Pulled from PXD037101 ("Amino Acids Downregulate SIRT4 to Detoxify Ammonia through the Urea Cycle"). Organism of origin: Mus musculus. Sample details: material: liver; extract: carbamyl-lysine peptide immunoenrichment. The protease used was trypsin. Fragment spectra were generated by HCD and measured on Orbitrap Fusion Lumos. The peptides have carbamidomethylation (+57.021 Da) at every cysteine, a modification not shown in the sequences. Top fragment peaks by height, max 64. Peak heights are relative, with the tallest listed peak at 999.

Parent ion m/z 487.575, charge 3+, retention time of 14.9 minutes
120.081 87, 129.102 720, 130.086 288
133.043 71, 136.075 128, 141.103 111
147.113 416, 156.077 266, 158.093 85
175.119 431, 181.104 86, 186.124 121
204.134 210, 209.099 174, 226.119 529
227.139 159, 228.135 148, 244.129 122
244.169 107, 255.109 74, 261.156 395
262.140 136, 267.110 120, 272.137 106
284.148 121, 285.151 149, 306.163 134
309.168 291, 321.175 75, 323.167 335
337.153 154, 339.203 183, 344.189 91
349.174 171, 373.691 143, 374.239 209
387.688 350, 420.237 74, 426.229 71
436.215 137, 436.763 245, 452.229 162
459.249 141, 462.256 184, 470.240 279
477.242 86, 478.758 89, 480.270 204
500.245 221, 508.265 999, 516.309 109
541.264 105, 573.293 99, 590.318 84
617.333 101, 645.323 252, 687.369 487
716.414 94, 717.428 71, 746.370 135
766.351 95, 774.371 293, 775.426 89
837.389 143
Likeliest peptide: DRVHHEPQLSDK, 90%
Elemental formula: C61H97N21O21; Share of listed intensity explained: 51%
Identified fragments: y1 = 147.11, y2 = 262.14, y3 = 349.17, y4 = 462.26, y5 = 590.32, y6 = 687.37, y6^2+ = 344.19, y8^2+ = 477.24, b2 = 272.14, b4 = 508.27, b5 = 645.32, b5^2+ = 323.17, b6 = 774.37, b6^2+ = 387.69, b7^2+ = 436.22, b8^2+ = 500.25, y1-18 = 129.10, y1-17 = 130.09, y2-18 = 244.13, y5-17 = 573.29, b2-17 = 255.11, a4 = 480.27, a5 = 617.33, a6 = 746.37, internal-PQL = 339.20, internal-PQLSD = 541.26